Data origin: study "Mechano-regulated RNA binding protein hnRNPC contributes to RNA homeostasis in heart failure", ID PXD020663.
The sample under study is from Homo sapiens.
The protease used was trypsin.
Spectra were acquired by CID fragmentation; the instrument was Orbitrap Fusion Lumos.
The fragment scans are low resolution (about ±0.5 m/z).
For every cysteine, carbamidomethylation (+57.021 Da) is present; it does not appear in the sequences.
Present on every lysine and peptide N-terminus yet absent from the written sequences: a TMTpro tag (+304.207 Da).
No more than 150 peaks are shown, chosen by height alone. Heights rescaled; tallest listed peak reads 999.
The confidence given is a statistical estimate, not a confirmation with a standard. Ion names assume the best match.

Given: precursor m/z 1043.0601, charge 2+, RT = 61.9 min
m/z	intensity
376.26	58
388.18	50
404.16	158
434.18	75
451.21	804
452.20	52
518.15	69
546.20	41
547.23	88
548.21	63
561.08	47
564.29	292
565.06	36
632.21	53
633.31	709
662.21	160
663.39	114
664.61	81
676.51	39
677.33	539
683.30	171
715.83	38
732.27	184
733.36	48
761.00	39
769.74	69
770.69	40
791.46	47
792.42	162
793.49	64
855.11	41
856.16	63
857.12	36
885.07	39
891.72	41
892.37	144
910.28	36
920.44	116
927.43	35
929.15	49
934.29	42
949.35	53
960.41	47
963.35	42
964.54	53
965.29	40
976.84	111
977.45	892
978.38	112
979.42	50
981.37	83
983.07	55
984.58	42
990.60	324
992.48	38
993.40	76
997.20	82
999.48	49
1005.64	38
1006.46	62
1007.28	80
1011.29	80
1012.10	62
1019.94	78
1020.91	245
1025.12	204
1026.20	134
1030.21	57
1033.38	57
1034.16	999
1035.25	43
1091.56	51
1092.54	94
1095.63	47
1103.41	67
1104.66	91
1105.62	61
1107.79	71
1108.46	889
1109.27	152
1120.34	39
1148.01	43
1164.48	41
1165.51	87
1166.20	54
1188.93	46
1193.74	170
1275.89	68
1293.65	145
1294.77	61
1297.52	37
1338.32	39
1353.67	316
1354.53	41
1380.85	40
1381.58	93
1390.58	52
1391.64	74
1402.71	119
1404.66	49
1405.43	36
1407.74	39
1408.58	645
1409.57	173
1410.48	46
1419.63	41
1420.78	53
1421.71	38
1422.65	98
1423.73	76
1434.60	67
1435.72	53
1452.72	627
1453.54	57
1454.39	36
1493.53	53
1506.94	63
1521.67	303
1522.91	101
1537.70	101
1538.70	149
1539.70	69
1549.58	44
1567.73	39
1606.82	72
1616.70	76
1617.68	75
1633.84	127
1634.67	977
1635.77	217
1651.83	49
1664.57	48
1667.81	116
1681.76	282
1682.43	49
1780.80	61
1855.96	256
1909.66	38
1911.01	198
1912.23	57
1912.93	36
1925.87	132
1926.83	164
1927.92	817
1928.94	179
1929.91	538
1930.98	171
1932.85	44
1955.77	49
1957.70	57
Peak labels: y1 = 451.21, y2 = 564.29, y4 = 792.42, y5 = 920.44, y6 = 977.45, y7 = 1092.54, y8 = 1193.74, y9 = 1353.67, y10 = 1452.72, y11 = 1567.73, y12 = 1681.76, b1 = 404.16, b3 = 633.31, b4 = 732.27, b5 = 892.37, b6 = 993.40, b7 = 1108.46, b8 = 1165.51, b9 = 1293.65, b10 = 1408.58, b11 = 1521.67, b12 = 1634.67, y1-NH3 = 434.18, y10-H2O = 1434.60, b10-H2O = 1390.58, b10-NH3 = 1391.64, b12-H2O = 1616.70, a1 = 376.26, y2-NH3 or y7++ = 547.23, y3 or y9++ = 677.33, precursor-H2O++ = 1034.16, y1 isotope = 452.20, b4 isotope = 733.36, y4 isotope = 793.49, y6 isotope = 978.38, b7 isotope = 1109.27, b9 isotope = 1294.77, y9 isotope = 1354.53, b10 isotope = 1409.57, y10 isotope = 1453.54, b12 isotope = 1635.77
Proposed peptides:
1. VNDVCTN(+0.98)GQDLIK, probability 0.99
Modifications: deamidation on N7
Formula: C76[13C]14H151N19[15N]4O30S
Calculated mass: 2084.1069 Da
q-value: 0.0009
Organism: Homo sapiens
Order not shown by the fragments: none